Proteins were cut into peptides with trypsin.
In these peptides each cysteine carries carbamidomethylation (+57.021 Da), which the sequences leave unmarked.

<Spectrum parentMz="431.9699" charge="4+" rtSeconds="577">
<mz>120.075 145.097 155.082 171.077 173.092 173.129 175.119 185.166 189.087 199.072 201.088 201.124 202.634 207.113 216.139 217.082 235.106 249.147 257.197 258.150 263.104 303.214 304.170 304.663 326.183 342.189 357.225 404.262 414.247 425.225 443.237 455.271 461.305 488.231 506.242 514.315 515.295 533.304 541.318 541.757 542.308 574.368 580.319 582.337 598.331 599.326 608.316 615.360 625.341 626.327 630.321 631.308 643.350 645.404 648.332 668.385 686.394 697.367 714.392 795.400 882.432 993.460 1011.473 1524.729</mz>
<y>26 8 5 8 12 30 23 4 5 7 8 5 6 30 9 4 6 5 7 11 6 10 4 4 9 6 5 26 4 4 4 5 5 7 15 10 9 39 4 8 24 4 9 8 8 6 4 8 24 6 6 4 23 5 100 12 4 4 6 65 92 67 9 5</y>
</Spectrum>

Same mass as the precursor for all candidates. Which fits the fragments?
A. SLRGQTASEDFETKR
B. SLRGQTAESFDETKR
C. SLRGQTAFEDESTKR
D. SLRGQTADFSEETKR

Choose B, SLRGQTAESFDETKR.

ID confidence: very high, 99%
Peak annotations:
y5	648.33
y7	882.43
y8-H2O	993.46
y6	795.40
y4	533.30
int. SF-CO	207.11
a2	173.13
y3	404.26
b5	542.31
b6-H2O	625.34
y1	175.12
b6	643.35
y8^2	506.24
int. TA	173.09
y4-H2O^2	258.15
y2	303.21
y8	1011.47
y4-H2O	515.30
a6	615.36
y9^2	541.76
int. TA-CO	145.10
int. AE	201.09
int. ES-H2O	199.07
int. SF	235.11
b7	714.39
y5-H2O	630.32
y3^2	202.63
int. FD	263.10
int. RGQ	342.19
b6-NH3	626.33
int. ES-CO	189.09
int. LRGQ	455.27
b3	357.23
y13	1524.73
int. TA-H2O	155.08
b2	201.12
b7-NH3	697.37
b4	414.25
int. RGQT	443.24
int. ES	217.08
y5-NH3	631.31
a7	686.39